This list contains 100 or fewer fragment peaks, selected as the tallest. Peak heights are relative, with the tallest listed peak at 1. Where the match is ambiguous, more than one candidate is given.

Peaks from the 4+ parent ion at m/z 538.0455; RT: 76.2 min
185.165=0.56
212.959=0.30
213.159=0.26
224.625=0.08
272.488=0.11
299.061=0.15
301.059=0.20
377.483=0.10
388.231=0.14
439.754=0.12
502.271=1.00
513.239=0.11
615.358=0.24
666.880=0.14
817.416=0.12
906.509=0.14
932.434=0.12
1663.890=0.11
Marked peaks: 388.231 is y3 +NVR | 502.271 is y4 +N | 615.358 is y5 +I | 817.416 is y7 +DS | 932.434 is y8 +D | 213.159 is b2 +VI | 666.880 is b12 2+ | 185.165 is a2
Interpretation: VIGIDHIKELVDDSINNVR
Chance of being right: 0.90
Mods: none; Formula: C93H157N27O31; Calculated mass: 2148.1539 Da; Intensity explained: 64%; Backbone bonds with an ion: 6 of 18; Protein match: Protein-L-isoaspartate(D-aspartate) O-methyltransferase (PCMT1, P15246); Position in protein: 106-124; Protein's organism: Bos taurus; Observed mass: 2148.153 Da; Residues the ladder does not order: V1-I2, G3-V11, D13-S14, N17-R19

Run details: The biological material was derived from Bos taurus. Proteins were digested with trypsin. The experiment used Q Exactive HF as its mass spectrometer.